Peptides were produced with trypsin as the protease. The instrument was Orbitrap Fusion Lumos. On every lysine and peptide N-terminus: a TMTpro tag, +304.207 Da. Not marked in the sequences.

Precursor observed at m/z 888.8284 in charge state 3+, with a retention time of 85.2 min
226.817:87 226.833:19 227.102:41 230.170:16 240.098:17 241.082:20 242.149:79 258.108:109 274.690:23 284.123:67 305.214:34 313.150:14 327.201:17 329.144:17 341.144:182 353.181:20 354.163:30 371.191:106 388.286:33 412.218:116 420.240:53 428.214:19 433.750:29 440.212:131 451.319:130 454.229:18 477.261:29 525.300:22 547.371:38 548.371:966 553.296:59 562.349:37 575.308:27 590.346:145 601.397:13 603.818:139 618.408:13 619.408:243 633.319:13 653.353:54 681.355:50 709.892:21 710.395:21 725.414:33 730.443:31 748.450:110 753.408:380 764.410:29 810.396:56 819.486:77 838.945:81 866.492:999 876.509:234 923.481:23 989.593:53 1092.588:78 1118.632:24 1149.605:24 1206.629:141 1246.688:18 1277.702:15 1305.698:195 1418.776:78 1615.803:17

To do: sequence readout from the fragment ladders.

For the precursor at m/z 888.8284 in charge state 3+, the neutral mass is 2663.463 Da.

The y-ion series, read from the C-terminus, with a start of 19.018 (water plus a proton):
y1 451.319: +432.301 = K(+304.21)
y2 548.371: +97.052 = P
y3 619.408: +71.037 = A
y4 748.450: +129.042 = E
y5 819.486: +71.036 = A
y6 876.509: +57.023 = G
y7 989.593: +113.084 = L/I
y8 1118.632: +129.039 = E
y9 1246.688: +128.056 = Q
Between the last y ion and the whole peptide (MH+): 1417.78 = a gap of unknown composition

b ladder (N-terminus first), start = proton (1.007):
b1 420.240: +419.233 = D with the terminal +304.21
b2 477.261: +57.021 = G
b3 590.346: +113.085 = L/I
b4 753.408: +163.062 = Y
b5 866.492: +113.084 = L/I
b7 1092.588: +226.096 = a mass that would fit E + P
b8 1149.605: +57.017 = G
b9 1206.629: +57.024 = G
b10 1305.698: +99.069 = V
b11 1418.776: +113.078 = L/I

From these steps alone: DGLYL{226.096}GGVLQELGAEAPK. Leu and Ile weigh the same, so both are written L.

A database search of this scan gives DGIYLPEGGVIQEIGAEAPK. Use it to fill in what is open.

- PE: calculated 226.095, observed 226.096
Whole peptide: calculated 2663.467 Da, measured 2663.463.

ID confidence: 0.99
Assigned peaks: int PE at 227.102 | int QE-H2O at 240.098 | int IQ at 242.149 | int QE at 258.108 | y2^2+ at 274.690 | int PEG at 284.123 | intact tag at 305.214 | int GGVI at 327.201 | int GAEA at 329.144 | int PEGG at 341.144 | int IQE-H2O at 353.181 | int IQE at 371.191 | b1 at 420.240 | int QEIG at 428.214 | int PEGGV at 440.212 | y1 at 451.319 | b2 at 477.261 | y2 at 548.371 | int PEGGVI at 553.296 | a3 at 562.349 | b3 at 590.346 | y3-H2O at 601.397 | y3 at 619.408 | a4 at 725.414 | y4-H2O at 730.443 | y4 at 748.450 | b4 at 753.408 | y5 at 819.486 | b5 at 866.492 | y6 at 876.509 | y7 at 989.593 | b7 at 1092.588 | y8 at 1118.632 | b8 at 1149.605 | b9 at 1206.629 | y9 at 1246.688 | a10 at 1277.702 | b10 at 1305.698 | b11 at 1418.776